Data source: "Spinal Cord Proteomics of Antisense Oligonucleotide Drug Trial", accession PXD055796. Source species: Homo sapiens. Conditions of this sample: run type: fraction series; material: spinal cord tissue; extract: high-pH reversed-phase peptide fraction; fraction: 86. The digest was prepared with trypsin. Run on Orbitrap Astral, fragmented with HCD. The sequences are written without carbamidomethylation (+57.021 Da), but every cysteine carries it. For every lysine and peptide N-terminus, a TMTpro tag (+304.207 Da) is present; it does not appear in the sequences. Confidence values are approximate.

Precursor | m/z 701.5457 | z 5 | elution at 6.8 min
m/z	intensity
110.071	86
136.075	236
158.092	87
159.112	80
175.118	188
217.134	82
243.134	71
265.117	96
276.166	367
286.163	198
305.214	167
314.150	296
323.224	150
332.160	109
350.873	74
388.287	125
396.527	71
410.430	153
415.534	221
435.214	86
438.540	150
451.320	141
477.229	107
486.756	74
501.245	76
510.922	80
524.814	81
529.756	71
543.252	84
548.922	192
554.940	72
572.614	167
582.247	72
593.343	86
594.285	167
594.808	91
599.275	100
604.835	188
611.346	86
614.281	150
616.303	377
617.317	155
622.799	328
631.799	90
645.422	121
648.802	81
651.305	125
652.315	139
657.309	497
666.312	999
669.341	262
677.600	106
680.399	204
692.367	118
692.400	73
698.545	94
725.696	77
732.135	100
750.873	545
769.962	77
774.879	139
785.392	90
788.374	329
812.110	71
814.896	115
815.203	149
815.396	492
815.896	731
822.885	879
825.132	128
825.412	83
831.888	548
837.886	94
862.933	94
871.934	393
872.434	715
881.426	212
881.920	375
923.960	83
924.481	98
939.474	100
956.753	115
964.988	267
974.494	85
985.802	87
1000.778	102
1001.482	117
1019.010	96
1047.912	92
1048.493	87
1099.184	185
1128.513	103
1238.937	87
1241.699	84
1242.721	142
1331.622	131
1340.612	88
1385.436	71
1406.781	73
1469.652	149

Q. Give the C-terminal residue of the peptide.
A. Arginine, symbol R.

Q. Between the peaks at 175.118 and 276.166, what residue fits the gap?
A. The peaks are 101.048 apart, matching threonine (T) with residue mass 101.048.

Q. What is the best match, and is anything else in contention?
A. RDHCQWGSPFSVIEYECKPNETR
Reliability: secure, 99%

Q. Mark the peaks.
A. {"666.312": "b8++", "822.885": "b11-H2O++", "815.896": "y10++ 13C", "872.434": "y11++ 13C", "831.888": "b11++", "750.873": "y9++", "657.309": "b8-H2O++", "815.396": "y10++", "871.934": "y11++", "616.303": "y5", "881.920": "b12++ 13C", "276.166": "y2", "788.374": "b10++", "622.799": "b7++", "314.150": "internal SPF-H2O", "964.988": "y13++", "669.341": "y8++", "136.075": "imm. Y", "415.534": "b7+++", "881.426": "b12++", "175.118": "y1", "305.214": "intact tag", "594.285": "b6++", "614.281": "b7-NH3++", "1331.622": "b8", "1001.482": "b5", "332.160": "internal SPF", "599.275": "y5-NH3", "862.933": "y11-H2O++", "158.092": "y1-NH3", "110.071": "imm. H", "501.245": "b5++", "396.527": "b6+++", "243.134": "internal IE"}

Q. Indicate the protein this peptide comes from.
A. CB1 cannabinoid receptor-interacting protein 1 (CNRIP1, Q96F85), residues 131 to 153.

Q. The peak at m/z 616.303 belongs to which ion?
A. The peak at m/z 616.303 is y5: the last 5 residues (PNETR), charge 1+.

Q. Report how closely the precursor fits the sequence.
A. The theoretical value, m/z 701.5474, yields a relative error of -2.5 ppm.

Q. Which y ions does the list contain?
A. y1, y2, y5, y8, y9, y10, y11 and y13.